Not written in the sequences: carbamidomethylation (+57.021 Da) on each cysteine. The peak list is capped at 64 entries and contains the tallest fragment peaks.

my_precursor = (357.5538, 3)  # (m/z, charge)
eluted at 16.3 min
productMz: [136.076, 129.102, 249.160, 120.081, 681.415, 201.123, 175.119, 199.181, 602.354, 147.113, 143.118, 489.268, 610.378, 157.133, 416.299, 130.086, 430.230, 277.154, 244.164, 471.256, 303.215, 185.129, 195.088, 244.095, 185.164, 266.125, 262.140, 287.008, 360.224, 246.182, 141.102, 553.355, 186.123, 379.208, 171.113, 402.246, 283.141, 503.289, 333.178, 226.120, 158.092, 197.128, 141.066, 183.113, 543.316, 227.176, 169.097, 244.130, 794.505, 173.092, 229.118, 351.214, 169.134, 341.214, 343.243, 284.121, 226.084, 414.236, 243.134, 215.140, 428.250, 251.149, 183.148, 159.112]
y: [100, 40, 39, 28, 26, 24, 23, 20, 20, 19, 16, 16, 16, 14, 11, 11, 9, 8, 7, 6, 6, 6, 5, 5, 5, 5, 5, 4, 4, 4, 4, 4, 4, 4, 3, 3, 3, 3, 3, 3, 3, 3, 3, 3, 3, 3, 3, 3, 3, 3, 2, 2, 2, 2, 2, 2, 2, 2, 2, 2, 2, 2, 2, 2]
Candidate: IYLAGHIKR, probability 0.50; alternatively LYLAGHIKR, probability 0.50
Leucine and isoleucine cannot be told apart here.
Neutral mass: 1069.640 Da
Fragment assignments for the leading candidate:
m/z 175.119: y_1
m/z 303.215: y_2
m/z 416.299: y_3
m/z 553.355: y_4
m/z 610.378: y_5
m/z 681.415: y_6
m/z 341.214: y_6^2+
m/z 794.505: y_7
m/z 277.154: b_2
m/z 158.092: y_1-NH3
m/z 249.160: a_2
m/z 157.133: internal LA-CO
m/z 185.129: internal LA
m/z 195.088: internal GH
m/z 251.149: internal HI
m/z 266.125: internal AGH
m/z 379.208: internal LAGH
m/z 136.076: Y immonium

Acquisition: Enzyme used for proteolysis: trypsin. Run on Q Exactive HF, fragmented with HCD.